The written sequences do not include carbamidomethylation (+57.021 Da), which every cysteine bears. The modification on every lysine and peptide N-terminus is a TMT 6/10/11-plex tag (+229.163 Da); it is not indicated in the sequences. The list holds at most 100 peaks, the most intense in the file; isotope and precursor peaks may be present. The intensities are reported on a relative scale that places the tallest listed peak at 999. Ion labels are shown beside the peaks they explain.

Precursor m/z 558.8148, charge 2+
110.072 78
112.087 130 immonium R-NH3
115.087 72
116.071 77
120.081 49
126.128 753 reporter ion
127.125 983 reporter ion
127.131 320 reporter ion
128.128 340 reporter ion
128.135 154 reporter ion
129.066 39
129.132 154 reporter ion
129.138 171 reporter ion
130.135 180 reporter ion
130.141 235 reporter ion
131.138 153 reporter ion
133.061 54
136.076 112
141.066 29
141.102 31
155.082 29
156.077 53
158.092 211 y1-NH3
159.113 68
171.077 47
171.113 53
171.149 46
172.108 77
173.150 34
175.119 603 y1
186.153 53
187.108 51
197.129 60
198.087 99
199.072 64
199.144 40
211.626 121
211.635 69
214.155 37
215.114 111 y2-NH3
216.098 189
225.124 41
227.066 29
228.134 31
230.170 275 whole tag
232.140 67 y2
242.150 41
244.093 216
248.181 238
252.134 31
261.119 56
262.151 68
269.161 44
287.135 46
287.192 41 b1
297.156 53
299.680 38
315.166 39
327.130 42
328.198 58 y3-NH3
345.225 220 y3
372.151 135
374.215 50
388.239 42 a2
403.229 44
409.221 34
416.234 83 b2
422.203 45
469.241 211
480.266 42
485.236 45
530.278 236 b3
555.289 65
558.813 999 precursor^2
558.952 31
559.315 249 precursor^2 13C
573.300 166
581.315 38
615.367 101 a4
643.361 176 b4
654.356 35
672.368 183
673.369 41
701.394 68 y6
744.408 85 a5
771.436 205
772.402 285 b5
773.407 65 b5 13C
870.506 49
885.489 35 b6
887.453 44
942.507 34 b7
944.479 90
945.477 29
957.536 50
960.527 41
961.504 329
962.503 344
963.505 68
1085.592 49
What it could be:
* GQ[Deamidated]NLELGR: confident
PTMs: deamidation on Q2
Molecular formula: C44[13C]4H82N13[15N]O16
Calculated monoisotopic mass: 1115.6138 Da
Precursor error: +1.1 ppm
Share of listed intensity explained: 59%
Bonds covered: 7 of 7

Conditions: Source organism: Synechococcus elongatus PCC 7942 = FACHB-805. The enzyme used for digestion was trypsin. Spectra were acquired on Q Exactive HF.